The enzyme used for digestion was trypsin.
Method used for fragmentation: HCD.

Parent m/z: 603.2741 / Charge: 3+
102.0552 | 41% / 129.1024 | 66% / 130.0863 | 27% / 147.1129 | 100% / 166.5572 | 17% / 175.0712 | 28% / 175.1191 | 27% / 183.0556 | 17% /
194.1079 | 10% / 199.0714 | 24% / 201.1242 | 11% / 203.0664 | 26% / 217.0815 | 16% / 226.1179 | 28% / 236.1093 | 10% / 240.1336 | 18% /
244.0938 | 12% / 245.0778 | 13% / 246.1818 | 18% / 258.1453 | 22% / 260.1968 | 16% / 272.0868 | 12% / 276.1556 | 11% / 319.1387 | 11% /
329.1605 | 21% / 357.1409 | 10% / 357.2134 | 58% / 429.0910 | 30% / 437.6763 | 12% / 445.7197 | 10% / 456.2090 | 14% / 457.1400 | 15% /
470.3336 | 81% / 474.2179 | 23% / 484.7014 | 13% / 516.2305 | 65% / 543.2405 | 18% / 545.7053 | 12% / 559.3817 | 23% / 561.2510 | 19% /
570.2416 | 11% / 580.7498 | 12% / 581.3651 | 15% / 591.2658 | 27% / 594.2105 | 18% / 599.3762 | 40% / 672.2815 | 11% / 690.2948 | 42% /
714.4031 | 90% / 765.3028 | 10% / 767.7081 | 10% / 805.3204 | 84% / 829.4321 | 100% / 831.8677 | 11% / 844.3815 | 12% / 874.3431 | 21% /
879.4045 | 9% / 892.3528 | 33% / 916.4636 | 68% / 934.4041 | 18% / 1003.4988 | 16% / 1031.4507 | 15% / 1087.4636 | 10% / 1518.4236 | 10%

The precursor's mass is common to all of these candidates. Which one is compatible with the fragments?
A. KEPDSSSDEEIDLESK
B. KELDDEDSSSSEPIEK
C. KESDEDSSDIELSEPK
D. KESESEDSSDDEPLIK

Candidate D. b and y ions matched in the spectrum: 2 for A, 3 for B, 2 for C and 14 for D.

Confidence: near certain, 99%
Identified fragments: {"102.0552": "imm. E", "129.1024": "y1-H2O", "130.0863": "y1-NH3", "147.1129": "y1", "175.0712": "int(SS)", "199.0714": "int(ES-H2O)", "203.0664": "int(DS)", "217.0815": "int(ES)", "240.1336": "b2-H2O", "245.0778": "int(ED)", "258.1453": "b2", "260.1968": "y2", "437.6763": "b8-H2O++", "456.2090": "b4-H2O", "470.3336": "y4", "474.2179": "b4", "543.2405": "b5-H2O", "561.2510": "b5", "581.3651": "y5-H2O", "599.3762": "y5", "672.2815": "b6-H2O", "690.2948": "b6", "714.4031": "y6", "805.3204": "b7", "829.4321": "y7", "874.3431": "b8-H2O", "892.3528": "b8", "916.4636": "y8", "1003.4988": "y9"}